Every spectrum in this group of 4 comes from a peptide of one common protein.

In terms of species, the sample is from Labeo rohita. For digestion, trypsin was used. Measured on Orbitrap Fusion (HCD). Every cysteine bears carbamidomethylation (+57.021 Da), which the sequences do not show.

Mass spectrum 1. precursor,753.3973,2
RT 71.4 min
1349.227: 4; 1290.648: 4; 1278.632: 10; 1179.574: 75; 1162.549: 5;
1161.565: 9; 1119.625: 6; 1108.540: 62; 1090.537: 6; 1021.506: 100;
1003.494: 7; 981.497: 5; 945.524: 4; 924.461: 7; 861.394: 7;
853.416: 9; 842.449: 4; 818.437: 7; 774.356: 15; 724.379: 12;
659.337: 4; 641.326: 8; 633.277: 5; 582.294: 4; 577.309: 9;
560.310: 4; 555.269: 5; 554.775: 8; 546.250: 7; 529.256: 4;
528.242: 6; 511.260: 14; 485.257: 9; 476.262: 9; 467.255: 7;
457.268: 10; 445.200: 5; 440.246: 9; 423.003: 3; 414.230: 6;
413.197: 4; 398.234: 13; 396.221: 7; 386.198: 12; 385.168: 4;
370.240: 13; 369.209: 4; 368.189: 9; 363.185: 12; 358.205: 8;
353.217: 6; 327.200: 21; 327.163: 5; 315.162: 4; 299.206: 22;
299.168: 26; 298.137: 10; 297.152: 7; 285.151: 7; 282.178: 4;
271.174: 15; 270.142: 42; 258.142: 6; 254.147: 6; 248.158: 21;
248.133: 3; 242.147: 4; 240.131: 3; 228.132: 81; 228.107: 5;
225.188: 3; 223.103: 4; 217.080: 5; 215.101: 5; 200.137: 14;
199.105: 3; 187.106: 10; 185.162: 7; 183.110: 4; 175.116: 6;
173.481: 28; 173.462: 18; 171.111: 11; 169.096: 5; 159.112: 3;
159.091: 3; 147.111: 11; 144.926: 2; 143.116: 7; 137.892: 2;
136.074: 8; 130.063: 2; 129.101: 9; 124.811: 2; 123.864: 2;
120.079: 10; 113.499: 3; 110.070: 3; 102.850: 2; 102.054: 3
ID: GGLVASPAEFTIDTK
Estimated confidence: 99%
Fragment assignments:
102.054: immonium E
120.079: immonium F
129.101: y1-H2O
143.116: GL-CO internal
147.111: y1
169.096: PA internal
171.111: GL internal
200.137: a3
217.080: DT internal
228.132: b3
240.131: VAS-H2O internal
248.158: y2
258.142: VAS internal
298.137: PAE internal
299.206: a4
327.163: ASPA internal
327.200: b4
363.185: y3
370.240: a5
385.168: SPAE internal
398.234: b5
445.200: PAEF internal
467.255: b6-H2O
476.262: y4
511.260: y9++
546.250: PAEFT internal
554.775: y10++
577.309: y5
659.337: PAEFTI internal
724.379: y6
853.416: y7
924.461: y8
1003.494: y9-H2O
1021.506: y9
1090.537: y10-H2O
1108.540: y10
1161.565: y11-H2O
1162.549: y11-NH3
1179.574: y11
1278.632: y12

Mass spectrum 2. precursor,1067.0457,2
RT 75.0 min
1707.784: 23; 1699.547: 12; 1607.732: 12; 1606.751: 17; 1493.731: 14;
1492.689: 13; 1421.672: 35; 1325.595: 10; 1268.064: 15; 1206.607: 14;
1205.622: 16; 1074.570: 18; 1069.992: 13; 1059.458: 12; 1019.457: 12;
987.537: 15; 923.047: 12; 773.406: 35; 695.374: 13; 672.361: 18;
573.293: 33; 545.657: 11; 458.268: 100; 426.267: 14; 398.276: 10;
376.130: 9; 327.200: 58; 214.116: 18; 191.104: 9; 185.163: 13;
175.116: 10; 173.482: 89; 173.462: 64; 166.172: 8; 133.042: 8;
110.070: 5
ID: LVNVTNASEMSTLTVDPVSR
Estimated confidence: 99%
Fragment assignments:
175.116: y1
185.163: a2
214.116: VN internal
327.200: b3
426.267: b4
458.268: y4
573.293: y5
672.361: y6
773.406: y7
987.537: y9
1074.570: y10
1421.672: y13
1606.751: y15

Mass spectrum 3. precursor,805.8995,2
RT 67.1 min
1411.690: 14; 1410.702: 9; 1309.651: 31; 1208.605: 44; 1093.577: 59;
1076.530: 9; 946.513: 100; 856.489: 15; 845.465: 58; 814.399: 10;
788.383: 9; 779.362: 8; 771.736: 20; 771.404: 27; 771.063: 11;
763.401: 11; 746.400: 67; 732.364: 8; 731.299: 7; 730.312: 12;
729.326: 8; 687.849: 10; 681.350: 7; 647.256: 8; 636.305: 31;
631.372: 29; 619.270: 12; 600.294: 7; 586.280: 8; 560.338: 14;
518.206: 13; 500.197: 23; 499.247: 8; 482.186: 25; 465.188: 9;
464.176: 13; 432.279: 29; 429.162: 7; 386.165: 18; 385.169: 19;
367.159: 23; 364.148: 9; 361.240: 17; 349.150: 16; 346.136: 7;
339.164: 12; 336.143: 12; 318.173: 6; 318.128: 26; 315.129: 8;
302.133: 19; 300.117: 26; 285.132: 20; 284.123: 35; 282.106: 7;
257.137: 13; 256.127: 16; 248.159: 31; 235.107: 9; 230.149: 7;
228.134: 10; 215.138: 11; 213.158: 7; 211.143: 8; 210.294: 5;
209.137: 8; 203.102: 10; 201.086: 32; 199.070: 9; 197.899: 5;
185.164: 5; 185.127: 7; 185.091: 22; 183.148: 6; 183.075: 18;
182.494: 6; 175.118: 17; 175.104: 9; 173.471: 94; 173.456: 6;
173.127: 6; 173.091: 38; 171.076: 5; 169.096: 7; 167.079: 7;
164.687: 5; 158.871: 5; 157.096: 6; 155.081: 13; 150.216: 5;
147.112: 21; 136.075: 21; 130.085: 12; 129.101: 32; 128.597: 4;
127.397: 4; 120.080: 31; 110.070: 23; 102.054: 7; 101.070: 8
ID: EATTDFTVDAQALTK
Estimated confidence: 99%
Fragment assignments:
101.070: immonium Q
102.054: a1
120.080: immonium F
129.101: y1-H2O
130.085: y1-NH3
147.112: y1
173.091: a2
183.075: b2-H2O
185.091: TT-H2O internal
185.127: AL internal
201.086: b2
203.102: TT internal
215.138: LT internal
230.149: y2-H2O
248.159: y2
284.123: b3-H2O
300.117: TTD-H2O internal
302.133: b3
315.129: DAQ internal
318.128: TTD internal
346.136: TDF-H2O internal
361.240: y3
364.148: TDF internal
385.169: b4-H2O
386.165: DAQA internal
432.279: y4
500.197: b5-H2O
518.206: b5
560.338: y5
631.372: y6
647.256: b6-H2O
732.364: y14-H2O++
746.400: y7
845.465: y8
946.513: y9
1093.577: y10
1208.605: y11
1309.651: y12
1410.702: y13

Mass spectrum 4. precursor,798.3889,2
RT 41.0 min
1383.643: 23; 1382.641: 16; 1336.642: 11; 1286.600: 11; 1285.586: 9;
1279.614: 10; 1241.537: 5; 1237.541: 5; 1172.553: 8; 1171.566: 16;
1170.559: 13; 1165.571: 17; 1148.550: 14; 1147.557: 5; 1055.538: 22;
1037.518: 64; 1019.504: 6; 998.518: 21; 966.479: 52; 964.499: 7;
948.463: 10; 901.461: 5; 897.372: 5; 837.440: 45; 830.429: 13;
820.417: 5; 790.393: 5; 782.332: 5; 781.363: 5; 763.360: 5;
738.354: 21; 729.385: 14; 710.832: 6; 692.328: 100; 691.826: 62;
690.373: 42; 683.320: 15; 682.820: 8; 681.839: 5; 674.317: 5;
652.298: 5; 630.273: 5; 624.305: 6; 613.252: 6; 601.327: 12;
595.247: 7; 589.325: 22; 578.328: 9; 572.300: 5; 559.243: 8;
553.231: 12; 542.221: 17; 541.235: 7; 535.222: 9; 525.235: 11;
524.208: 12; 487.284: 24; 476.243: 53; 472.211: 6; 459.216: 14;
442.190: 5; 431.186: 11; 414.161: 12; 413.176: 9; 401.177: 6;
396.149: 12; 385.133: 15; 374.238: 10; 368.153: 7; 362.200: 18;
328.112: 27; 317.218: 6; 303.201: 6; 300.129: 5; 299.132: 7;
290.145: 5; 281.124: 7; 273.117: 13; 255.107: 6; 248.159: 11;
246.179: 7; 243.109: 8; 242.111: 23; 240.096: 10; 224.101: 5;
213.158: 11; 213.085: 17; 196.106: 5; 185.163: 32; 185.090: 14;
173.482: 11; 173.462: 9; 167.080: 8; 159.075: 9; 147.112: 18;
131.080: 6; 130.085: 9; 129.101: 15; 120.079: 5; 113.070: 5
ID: GTTGNQAEFTINNTK
Estimated confidence: 99%
Fragment assignments:
120.079: immonium F
129.101: y1-H2O
130.085: y1-NH3
131.080: a2
147.112: y1
159.075: b2
242.111: b3-H2O
243.109: NQ internal
248.159: y2
255.107: TGN-H2O internal
273.117: TGN internal
299.132: b4-H2O
300.129: GNQ internal
362.200: y3
401.177: TGNQ internal
413.176: b5-H2O
414.161: b5-NH3
431.186: b5
459.216: y4-NH3
476.243: y4
541.235: b6-H2O
542.221: b6-NH3
559.243: b6
572.300: y5-NH3
589.325: y5
613.252: b7-NH3
630.273: b7
690.373: y6
710.832: y13-NH3++
820.417: y7-NH3
837.440: y7
948.463: y8-H2O
966.479: y8
1019.504: y9-H2O
1037.518: y9
1147.557: y10-H2O
1148.550: y10-NH3
1165.571: y10
1279.614: y11
1336.642: y12
Probably mixed in: VIPDDGPATQNPSGVK (2+, m/z 797.91): b2 213.158, y2 246.179, y3 303.201, y5 487.284, y6 601.327, y7 729.385, y8 830.429, y9 901.461, y10 998.518, y11 1055.538, y12 1170.559, y13 1285.586, y14 1382.641

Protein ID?
Filamin-B (H4Q32_023159, A0ABQ8M7X5).